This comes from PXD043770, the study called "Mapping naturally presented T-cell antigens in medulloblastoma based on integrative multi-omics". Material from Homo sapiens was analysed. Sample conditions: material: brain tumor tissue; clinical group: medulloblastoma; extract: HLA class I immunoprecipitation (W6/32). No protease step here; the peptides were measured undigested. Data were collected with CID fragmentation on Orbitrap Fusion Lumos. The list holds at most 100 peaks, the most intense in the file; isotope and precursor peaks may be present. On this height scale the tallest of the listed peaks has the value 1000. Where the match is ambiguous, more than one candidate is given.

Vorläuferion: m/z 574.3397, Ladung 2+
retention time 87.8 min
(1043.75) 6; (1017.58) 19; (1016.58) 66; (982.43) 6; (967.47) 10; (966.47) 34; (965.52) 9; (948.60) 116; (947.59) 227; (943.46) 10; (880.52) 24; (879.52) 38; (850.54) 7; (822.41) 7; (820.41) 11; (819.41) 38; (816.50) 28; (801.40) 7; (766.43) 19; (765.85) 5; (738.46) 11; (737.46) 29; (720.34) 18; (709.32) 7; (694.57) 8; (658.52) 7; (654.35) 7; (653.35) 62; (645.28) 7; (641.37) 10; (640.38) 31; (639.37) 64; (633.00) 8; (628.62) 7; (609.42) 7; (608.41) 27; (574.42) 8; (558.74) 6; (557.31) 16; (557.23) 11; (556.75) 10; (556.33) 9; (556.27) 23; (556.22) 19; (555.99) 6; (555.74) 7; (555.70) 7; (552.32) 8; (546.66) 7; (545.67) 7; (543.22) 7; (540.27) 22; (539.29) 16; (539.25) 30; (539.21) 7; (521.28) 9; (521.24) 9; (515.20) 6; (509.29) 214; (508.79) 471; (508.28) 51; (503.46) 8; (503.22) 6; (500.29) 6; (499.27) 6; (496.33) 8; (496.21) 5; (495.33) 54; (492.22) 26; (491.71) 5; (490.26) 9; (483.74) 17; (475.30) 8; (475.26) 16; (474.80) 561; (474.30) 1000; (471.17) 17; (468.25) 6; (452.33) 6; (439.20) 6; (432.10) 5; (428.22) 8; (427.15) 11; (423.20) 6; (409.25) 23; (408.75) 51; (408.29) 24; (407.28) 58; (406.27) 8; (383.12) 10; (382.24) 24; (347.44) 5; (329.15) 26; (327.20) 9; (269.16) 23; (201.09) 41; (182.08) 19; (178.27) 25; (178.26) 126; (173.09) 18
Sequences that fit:
1) AEPLEIILHL | 0.99
Elemental formula: C54H90N12O15
Mass error: -0.0 ppm
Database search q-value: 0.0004
Protein match: NHP2-like protein 1 (SNU13, P55769)
Species: Homo sapiens
Peak labels: y8²⁺ at 474.30, y8²⁺+i at 474.80, b9²⁺ at 508.79, y8 at 947.59, b9²⁺+i at 509.29, y8+i at 948.60, b9 at 1016.58, b6 at 653.35, y4 at 495.33, b2 at 201.09, b8 at 879.52, y6 at 737.46, y5 at 608.41, b8+i at 880.52, y3 at 382.24, y2 at 269.16, b5 at 540.27, b9+i at 1017.58, b7 at 766.43, a2 at 173.09, y6+i at 738.46, y8²⁺+2i at 475.30, y4+i at 496.33, y7 at 850.54, b6+i at 654.35, y5+i at 609.42